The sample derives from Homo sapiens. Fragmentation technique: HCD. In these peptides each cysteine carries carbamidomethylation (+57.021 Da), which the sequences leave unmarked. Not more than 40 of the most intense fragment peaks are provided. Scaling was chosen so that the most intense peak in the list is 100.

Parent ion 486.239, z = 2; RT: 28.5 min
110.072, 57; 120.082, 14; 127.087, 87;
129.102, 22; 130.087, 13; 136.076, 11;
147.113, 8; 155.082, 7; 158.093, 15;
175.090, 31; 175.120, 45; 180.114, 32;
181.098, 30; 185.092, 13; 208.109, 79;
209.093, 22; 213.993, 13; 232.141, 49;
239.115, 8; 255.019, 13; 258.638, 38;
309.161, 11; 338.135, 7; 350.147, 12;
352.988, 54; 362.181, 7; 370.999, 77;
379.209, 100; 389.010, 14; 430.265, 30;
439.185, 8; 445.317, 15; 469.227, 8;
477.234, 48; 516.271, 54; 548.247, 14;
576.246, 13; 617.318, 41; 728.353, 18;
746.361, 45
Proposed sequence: QPETHFGR (very strong)
Modified residues: none; Chemical formula: C42H62N14O13; Protein: Drebrin-like protein (DBNL, Q9UJU6); Protein's organism: Homo sapiens; Observed mass: 970.463 Da
Assignments: 110.072 is Imm-H, 120.082 is Imm-F, 158.093 is y1-NH3, 175.120 is y1, 208.109 is b2-H2O, 209.093 is b2-NH3, 232.141 is y2, 239.115 is internal-TH, 258.638 is y4++, 309.161 is y5++, 338.135 is b3-NH3, 362.181 is y3-NH3, 379.209 is y3, 439.185 is b4-NH3, 477.234 is p-H2O++, 516.271 is y4, 576.246 is b5-NH3, 617.318 is y5, 728.353 is y6-H2O, 746.361 is y6